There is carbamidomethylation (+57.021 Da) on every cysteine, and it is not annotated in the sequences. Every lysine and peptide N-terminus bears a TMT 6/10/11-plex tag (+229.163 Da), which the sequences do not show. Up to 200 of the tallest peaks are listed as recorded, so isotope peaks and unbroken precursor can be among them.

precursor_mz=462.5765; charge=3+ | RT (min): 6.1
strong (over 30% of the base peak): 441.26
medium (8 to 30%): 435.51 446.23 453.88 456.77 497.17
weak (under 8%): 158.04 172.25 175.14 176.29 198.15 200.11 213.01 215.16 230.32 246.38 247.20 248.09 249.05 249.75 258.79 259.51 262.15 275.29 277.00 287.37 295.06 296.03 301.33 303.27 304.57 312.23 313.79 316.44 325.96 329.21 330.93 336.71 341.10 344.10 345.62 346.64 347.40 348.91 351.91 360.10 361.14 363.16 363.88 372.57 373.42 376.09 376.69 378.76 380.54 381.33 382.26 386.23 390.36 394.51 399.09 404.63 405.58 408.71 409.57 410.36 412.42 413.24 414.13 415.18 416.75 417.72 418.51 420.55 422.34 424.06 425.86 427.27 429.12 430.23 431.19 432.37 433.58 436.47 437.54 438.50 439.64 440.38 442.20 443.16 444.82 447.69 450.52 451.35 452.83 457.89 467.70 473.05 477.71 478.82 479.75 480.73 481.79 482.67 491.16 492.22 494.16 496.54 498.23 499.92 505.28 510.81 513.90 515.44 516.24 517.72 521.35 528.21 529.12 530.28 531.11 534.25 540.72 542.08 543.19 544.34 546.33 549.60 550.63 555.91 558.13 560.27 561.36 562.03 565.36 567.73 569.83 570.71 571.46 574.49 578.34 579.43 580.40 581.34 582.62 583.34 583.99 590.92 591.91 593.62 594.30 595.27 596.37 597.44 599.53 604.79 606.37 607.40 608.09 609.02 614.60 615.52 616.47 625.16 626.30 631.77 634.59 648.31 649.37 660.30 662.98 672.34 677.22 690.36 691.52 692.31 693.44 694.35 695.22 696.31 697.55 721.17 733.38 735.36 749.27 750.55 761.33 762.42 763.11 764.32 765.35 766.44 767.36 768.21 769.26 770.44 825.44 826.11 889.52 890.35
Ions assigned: 249.05 y4 2+, 360.10 y3, 361.14 y3 isotope, 381.33 b5 2+, 414.13 b2, 415.18 b2 isotope, 422.34 y7 2+, 456.77 prec-H2O 3+, 497.17 y4, 498.23 y4 isotope, 513.90 b7 2+, 606.37 b9 2+, 625.16 y5, 690.36 b4, 691.52 b4 isotope
Leading candidate: AIEM(ox)AQHGQR
Est. probability: 99%
Error: -0.5 ppm | Bond coverage: 7 of 9 | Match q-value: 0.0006 | Neutral mass: 1384.708 Da

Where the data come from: The study's record names Homo sapiens and Mus musculus. Conditions of this sample: material: hippocampus; tmt channels: Ubqln2 knockout and wild type littermates mixed; method: TMT10-plex SPS-MS3, Orbitrap Fusion; fraction: 2. Protease for the digest: trypsin. Tandem mass spectra were obtained by CID. Fragment tolerance: 0.5 m/z.